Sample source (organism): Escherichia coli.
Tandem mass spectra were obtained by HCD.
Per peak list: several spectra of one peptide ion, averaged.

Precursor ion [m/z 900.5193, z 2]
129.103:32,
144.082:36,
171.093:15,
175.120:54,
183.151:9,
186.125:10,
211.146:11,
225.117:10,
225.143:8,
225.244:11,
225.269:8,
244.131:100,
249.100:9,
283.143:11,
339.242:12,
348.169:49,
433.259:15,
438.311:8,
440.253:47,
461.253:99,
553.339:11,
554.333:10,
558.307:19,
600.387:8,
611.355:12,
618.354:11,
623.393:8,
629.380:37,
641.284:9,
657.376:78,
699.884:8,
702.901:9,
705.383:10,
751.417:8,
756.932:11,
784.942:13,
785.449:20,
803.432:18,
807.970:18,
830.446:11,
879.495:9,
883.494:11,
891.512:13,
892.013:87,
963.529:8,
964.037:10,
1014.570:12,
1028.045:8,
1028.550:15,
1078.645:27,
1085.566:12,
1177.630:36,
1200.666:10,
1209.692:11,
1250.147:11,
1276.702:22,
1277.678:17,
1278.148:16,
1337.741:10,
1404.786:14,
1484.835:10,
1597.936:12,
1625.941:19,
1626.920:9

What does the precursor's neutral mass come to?
1799.024 Da, found by subtracting 1.00728 from the m/z and multiplying the difference by 2.

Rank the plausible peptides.
1. GKLFQMPIRELAQLR (99%)

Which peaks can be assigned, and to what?
precursor-NH3++ 892.013
b11++ 657.376
y1 175.120
y9-NH3 1078.645
b14 1625.941
y13++ 807.970
precursor-H2O++ 891.512
a14 1597.936
y10-NH3 1209.692
b13++ 756.932
b6 705.383
b2 186.125
y12-NH3 1484.835
y11-NH3 1337.741
b10 1200.666
b14 isotope 1626.920
y12++ 751.417
y5 600.387

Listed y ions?
y1, y5, y12 and y13.

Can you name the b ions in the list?
b2, b6, b10, b11, b13 and b14.

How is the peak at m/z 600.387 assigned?
The ion y5 accounts for m/z 600.387: the last 5 residues (LAQLR), charge 1+.